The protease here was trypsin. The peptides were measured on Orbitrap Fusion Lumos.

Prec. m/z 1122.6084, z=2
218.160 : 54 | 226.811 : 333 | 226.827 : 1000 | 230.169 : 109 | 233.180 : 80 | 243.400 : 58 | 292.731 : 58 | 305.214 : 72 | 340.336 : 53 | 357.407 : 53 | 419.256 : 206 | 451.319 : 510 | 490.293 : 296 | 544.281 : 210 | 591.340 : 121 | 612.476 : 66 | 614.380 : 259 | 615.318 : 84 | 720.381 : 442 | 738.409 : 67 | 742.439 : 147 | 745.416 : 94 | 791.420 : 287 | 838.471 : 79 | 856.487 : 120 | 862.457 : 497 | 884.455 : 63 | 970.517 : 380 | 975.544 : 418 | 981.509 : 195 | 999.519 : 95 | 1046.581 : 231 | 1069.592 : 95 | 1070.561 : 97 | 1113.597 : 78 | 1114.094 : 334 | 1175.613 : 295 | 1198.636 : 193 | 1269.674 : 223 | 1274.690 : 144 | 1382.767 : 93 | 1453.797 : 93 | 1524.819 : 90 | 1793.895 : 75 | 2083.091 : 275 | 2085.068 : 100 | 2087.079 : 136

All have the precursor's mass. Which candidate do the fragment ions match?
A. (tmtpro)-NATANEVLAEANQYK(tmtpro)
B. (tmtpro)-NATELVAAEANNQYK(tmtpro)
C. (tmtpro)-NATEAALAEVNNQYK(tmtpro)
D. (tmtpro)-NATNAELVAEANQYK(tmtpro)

Option: C; peptide: (tmtpro)-NATEAALAEVNNQYK(tmtpro). A count of matched b and y ions gives 8 for A, 12 for B, 22 for C and 8 for D.

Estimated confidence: 0.99
Peak identities: y1 = 451.319 | b6 = 862.457 | b4 = 720.381 | b7 = 975.544 | y5 = 970.517 | precursor-NH3(2+) = 1114.094 | b2 = 490.293 | b9 = 1175.613 | b5 = 791.420 | y2 = 614.380 | b8 = 1046.581 | y8 = 1269.674 | b1 = 419.256 | y7 = 1198.636 | y3 = 742.439 | b10 = 1274.690 | b3 = 591.340 | y4 = 856.487 | y6 = 1069.592 | y10 = 1453.797 | y9 = 1382.767 | y11 = 1524.819 | y4-H2O = 838.471 | precursor-H2O(2+) = 1113.597 | b14 = 1793.895 | tag ion = 305.214